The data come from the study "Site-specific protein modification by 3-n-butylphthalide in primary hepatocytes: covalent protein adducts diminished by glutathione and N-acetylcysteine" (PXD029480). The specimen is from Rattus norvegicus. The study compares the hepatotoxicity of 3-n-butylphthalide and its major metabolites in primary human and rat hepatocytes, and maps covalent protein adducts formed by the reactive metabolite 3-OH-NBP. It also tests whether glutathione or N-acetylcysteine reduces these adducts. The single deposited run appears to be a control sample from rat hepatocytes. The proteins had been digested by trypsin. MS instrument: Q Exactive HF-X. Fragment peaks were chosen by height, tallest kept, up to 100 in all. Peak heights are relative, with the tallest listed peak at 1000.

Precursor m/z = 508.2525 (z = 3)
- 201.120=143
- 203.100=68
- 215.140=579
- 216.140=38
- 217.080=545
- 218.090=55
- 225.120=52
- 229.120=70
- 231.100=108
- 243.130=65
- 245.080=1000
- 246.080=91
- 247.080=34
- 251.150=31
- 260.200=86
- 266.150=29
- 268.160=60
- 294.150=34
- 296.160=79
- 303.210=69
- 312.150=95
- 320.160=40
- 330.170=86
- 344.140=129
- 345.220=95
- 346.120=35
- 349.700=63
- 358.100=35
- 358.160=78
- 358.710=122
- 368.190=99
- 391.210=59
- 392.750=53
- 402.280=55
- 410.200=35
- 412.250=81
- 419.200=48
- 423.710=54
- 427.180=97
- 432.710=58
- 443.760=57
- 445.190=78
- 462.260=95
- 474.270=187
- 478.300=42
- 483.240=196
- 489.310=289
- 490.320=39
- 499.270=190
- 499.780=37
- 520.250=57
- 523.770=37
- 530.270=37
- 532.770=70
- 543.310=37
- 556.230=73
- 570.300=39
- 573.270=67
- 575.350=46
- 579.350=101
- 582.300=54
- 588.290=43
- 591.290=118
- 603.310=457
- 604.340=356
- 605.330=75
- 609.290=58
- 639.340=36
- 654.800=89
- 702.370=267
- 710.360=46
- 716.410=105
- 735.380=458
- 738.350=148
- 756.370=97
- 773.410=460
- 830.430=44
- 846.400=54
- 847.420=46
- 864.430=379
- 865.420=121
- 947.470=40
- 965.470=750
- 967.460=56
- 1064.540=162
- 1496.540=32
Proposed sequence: TIDEVTEMDSVKR (prob. 0.99)
Molecular formula: C62H107N17O25S; Precursor error: +0.8 ppm; Bond coverage: 10 of 12; Organism: Rattus norvegicus; Order taken from the database: T1-I2, K12-R13
Labelled peaks: {"b2": 215.14, "y2": 303.21, "b3-18": 312.15, "b3": 330.17, "internal-IDE": 358.16, "y6(2+)": 368.19, "y3": 402.28, "y7-18(2+)": 423.71, "y7(2+)": 432.71, "internal-DEVT": 445.19, "y8(2+)": 483.24, "y4": 489.31, "y9-18(2+)": 523.77, "y9(2+)": 532.77, "y10-18(2+)": 588.29, "y5": 604.34, "y11(2+)": 654.80, "y6": 735.38, "y7-18": 846.40, "y7": 864.43, "y8-18": 947.47, "y8": 965.47, "y9": 1064.54}